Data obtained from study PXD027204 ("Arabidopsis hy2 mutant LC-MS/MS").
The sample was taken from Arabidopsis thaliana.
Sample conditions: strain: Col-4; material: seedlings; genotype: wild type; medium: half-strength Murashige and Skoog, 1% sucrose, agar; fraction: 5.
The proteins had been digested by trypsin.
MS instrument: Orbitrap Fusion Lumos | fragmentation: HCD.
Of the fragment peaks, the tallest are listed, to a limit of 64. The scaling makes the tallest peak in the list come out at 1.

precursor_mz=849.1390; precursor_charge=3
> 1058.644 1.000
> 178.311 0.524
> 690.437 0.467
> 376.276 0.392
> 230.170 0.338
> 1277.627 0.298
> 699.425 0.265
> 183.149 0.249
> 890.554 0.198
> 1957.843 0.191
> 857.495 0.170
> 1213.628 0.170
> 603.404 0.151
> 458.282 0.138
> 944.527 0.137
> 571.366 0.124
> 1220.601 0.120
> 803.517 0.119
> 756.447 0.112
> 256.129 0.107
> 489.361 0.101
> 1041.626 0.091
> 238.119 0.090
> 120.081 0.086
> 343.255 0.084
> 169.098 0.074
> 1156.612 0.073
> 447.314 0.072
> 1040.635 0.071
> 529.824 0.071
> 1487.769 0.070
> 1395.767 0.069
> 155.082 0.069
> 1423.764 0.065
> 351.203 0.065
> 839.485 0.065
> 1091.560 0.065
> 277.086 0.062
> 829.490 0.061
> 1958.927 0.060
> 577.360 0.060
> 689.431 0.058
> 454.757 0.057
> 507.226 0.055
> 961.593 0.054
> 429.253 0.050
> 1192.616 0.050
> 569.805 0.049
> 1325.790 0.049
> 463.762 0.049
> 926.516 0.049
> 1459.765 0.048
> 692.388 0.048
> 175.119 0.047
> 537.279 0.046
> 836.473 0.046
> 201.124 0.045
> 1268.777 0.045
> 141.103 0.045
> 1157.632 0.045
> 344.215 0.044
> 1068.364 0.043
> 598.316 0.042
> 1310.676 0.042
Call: [+229.1629]-LDLQGTSM[+15.9949]EGPIPASISNLK[+229.1629]
Match confidence: confident, 99%
Modifications: a TMT 6/10/11-plex tag on the N-terminus, oxidation on M8 and a TMT 6/10/11-plex tag on K20; Error: +3.0 ppm; Cleavages seen: 18 of 19; Residues the ladder does not order: P11-I12
Assignments:
mz,ion
141.103,internal PA-CO
155.082,internal GP
169.098,internal PA
201.124,internal SI
230.170,intact tag
238.119,internal PAS-H2O
256.129,internal PAS
277.086,internal M[+15.9949]E
343.255,b1
376.276,y1
458.282,b2
489.361,y2
529.824,y8(2+)
571.366,b3
577.360,y9-H2O(2+)
603.404,y3
690.437,y4
699.425,b4
756.447,b5
803.517,y5
839.485,b6-H2O
857.495,b6
890.554,y6
926.516,b7-H2O
944.527,b7
961.593,y7
1040.635,y8-H2O
1058.644,y8
1091.560,b8
1156.612,b9-CH4SO
1192.616,a9
1213.628,b10-CH4SO
1220.601,b9
1268.777,y10
1277.627,b10
1310.676,b11-CH4SO
1325.790,y11
1423.764,b12-CH4SO
1459.765,a12
1487.769,b12